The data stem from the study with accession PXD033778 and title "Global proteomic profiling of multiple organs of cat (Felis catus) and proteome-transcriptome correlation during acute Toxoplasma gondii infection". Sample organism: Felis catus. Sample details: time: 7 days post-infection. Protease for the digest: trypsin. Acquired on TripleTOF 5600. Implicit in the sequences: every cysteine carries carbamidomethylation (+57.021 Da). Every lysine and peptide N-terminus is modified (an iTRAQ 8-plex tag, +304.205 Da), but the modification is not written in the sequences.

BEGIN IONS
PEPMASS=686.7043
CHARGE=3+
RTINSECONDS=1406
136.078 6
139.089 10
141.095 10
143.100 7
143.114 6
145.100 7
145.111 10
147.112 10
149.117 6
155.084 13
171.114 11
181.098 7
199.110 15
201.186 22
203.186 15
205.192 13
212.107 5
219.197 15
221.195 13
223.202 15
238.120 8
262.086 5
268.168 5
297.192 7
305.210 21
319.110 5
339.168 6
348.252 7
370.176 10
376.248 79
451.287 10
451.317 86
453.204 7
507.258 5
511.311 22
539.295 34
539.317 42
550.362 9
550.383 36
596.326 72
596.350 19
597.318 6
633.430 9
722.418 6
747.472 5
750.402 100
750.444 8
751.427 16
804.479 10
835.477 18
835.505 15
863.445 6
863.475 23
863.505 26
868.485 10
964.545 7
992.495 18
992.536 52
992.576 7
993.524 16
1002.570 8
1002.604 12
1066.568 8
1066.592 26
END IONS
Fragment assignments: 136.078 = imm. Y | 171.114 = internal-GI | 262.086 = internal-NM[+15.9949] | 305.210 = cleaved tag | 348.252 = a1 | 376.248 = b1 | 451.317 = y1 | 511.311 = a2 | 539.317 = b2 | 550.383 = y2 | 596.326 = b3 | 750.402 = b5 | 863.505 = b6 | 868.485 = y5 | 964.545 = a7 | 992.536 = b7 | 1066.592 = y7
Leading candidate: AYGPGIEPTGNM[+15.9949]VK
Conf.: high
Runners-up: nothing close
PTMs: oxidation on M12
Molecular formula: C77[13C]14H148N22[15N]2O27S
Share of listed intensity explained: 54%
Bonds covered: 9 of 13
Species: Felis catus